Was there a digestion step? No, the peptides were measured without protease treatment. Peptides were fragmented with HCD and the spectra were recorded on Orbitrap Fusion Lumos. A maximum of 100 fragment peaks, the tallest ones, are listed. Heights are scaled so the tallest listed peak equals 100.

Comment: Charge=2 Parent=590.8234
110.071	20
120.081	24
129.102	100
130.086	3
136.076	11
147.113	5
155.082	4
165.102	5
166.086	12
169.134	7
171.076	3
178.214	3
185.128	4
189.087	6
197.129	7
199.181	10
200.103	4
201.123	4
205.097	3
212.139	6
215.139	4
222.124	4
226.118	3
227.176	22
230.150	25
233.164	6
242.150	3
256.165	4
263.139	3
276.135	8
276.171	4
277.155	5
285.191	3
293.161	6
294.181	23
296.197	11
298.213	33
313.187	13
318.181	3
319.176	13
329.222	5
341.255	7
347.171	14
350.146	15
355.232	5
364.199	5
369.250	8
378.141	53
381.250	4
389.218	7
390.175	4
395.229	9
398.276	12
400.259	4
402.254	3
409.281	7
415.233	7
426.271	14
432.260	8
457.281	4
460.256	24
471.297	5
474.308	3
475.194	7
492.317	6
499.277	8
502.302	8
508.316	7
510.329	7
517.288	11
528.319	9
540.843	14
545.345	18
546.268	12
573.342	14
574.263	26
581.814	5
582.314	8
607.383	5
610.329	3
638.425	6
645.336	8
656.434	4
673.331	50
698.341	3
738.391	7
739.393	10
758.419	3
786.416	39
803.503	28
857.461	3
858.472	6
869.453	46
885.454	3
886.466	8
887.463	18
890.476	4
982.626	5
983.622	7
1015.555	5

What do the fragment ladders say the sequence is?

The uncharged mass of the precursor at m/z 590.8234 (2+) is 1179.632 Da.

y series, reading in from the C-terminus, initial value water plus a proton (19.018):
y1 166.086: +147.068 = F
y2 294.181: +128.095 = K
y3 395.229: +101.048 = T
y4 508.316: +113.087 = L/I
y5 607.383: +99.067 = V
y7 803.503: +196.120 = a gap that fits P + V (order open)
From the last y ion to the intact peptide (MH+): 377.14 = a gap, left open

b series, N-terminal end first, starting from the mass of a proton (1.007):
b(n) 378.141: +377.134 = a gap, left open
b(n) 475.194: +97.053 = P
b(n) 574.263: +99.069 = V
b(n) 673.331: +99.068 = V
b(n) 786.416: +113.085 = L/I
b(n) 887.463: +101.047 = T
b(n) 1015.555: +128.092 = K
Remainder from the last b ion to MH+ minus water: 147.07 = F

Result: [377.134 Da]PVVLTKF, incomplete where a mass is shown. Read L as L or I.

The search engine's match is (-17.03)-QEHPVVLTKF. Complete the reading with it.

(-17.03)-QEH accounts for the 377.134 gap (calc. 377.134).
The peptide's calculated mass is 1179.629 Da.

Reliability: 99%
Marked peaks: 110.071 immonium H, 120.081 immonium F, 166.086 y1, 276.171 y2-H2O, 277.155 y2-NH3, 294.181 y2, 296.197 internal PVV, 350.146 a3, 378.141 b3, 395.229 y3, 402.254 y7(2+), 409.281 internal PVVL, 475.194 b4, 499.277 b9-H2O(2+), 508.316 y4, 510.329 internal PVVLT, 546.268 a5, 574.263 b5, 581.814 precursor-H2O(2+), 582.314 precursor-NH3(2+), 607.383 y5, 638.425 internal PVVLTK, 645.336 a6, 673.331 b6, 758.419 a7, 786.416 b7, 803.503 y7, 869.453 b8-H2O, 887.463 b8, 1015.555 b9